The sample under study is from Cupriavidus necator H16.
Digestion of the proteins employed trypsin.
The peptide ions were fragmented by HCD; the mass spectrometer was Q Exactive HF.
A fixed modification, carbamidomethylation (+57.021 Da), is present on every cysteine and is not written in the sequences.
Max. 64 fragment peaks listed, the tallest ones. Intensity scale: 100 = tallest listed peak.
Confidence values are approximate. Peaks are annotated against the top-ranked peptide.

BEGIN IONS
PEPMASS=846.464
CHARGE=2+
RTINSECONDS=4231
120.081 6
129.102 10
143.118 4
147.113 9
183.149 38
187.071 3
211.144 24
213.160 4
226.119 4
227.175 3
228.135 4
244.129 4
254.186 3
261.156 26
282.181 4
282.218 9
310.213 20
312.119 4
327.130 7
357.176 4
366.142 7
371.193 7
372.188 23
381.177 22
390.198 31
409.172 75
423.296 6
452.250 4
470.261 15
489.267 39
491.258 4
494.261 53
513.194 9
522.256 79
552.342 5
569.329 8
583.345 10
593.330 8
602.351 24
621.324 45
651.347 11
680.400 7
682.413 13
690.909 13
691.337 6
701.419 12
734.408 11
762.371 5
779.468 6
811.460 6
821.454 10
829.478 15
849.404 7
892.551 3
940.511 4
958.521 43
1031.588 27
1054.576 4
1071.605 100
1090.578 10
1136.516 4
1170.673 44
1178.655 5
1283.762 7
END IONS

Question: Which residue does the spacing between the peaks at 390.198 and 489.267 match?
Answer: Between the peaks lies a gap of 99.069, matching valine (V), for which the residue mass is 99.068.

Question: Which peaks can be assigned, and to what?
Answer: 147.11 -> y1 +K | 261.16 -> y2 +N | 390.20 -> y3 +E | 489.27 -> y4 +V | 602.35 -> y5 +L | 701.42 -> y6 +V | 829.48 -> y7 +Q | 958.52 -> y8 +E | 1071.61 -> y9 +L | 1170.67 -> y10 +V | 1283.76 -> y11 +L | 690.91 -> y12++ +P | 312.12 -> b3 +[-17.0265]-QEA | 409.17 -> b4 +P | 522.26 -> b5 +L | 621.32 -> b6 +V | 734.41 -> b7 +L | 1090.58 -> b10 +EQV | 129.10 -> y1-H2O | 244.13 -> y2-NH3 | 372.19 -> y3-H2O | 811.46 -> y7-H2O | 940.51 -> y8-H2O | 1054.58 -> y9-NH3 | 381.18 -> a4 | 494.26 -> a5 | 593.33 -> a6 | 183.15 -> int. PL-CO | 211.14 -> int. PL | 213.16 -> int. LV | 228.14 -> int. QV | 282.18 -> int. APL | 310.21 -> int. PLV | 357.18 -> int. EQV | 371.19 -> int. LEQ | 423.30 -> int. PLVL | 470.26 -> int. VLEQ | 552.34 -> int. PLVLE | 680.40 -> int. PLVLEQ

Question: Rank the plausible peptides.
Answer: [-17.0265]-QEAPLVLEQVLVENK - 0.99

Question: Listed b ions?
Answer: b3, b4, b5, b6, b7 and b10.

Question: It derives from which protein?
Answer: DUF2059 domain-containing protein (H16_A0790, Q0KDI4), residues 61 to 75.

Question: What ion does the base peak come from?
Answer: Ion y9 is the peak at m/z 1071.605: the last 9 residues (LEQVLVENK), charge 1+.